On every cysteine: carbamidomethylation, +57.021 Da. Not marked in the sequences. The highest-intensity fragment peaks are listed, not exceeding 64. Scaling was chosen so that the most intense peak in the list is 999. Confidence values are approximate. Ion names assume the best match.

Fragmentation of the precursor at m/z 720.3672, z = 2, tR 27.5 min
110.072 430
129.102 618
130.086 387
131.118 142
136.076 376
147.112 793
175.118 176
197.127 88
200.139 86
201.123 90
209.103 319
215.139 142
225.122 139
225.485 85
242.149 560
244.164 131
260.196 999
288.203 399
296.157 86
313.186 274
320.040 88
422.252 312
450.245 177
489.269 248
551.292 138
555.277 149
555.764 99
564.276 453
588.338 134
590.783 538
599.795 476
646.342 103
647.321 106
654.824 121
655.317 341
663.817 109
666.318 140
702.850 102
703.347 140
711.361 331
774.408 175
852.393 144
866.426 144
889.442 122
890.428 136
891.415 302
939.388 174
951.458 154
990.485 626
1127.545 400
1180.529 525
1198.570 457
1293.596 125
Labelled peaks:
m/z 260.196: y2
m/z 147.112: y1
m/z 990.485: y8
m/z 129.102: y1-H2O
m/z 242.149: b2
m/z 1180.529: b10
m/z 599.795: y10++
m/z 1198.570: y10
m/z 564.276: y9++
m/z 110.072: immonium H
m/z 1127.545: y9
m/z 130.086: y1-NH3
m/z 655.317: y11-NH3++
m/z 711.361: parent-H2O++
m/z 209.103: int(AH)
m/z 422.252: a4
m/z 313.186: b3
m/z 489.269: y4
m/z 450.245: b4
m/z 774.408: y6
m/z 951.458: b8
m/z 555.277: y9-H2O++
m/z 852.393: b7
m/z 666.318: b6
m/z 225.122: b2-NH3
m/z 551.292: b5
m/z 588.338: y5
m/z 889.442: y7
m/z 654.824: y11-H2O++
m/z 663.817: y11++
m/z 647.321: b11++
m/z 555.764: y9-NH3++
m/z 296.157: b3-NH3
Candidates, best first:
1. LQAHTDWVNDIK	0.99
Precursor mass error: -0.4 ppm
Bond coverage: 10 of 11
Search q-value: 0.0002
Neutral mass: 1438.720 Da

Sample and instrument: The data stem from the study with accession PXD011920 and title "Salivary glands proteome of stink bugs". The sample: material: salivary glands (mature females); extract: soluble protein, trypsin digest. Proteins were subjected to digestion with trypsin. Instrument: Q Exactive Plus.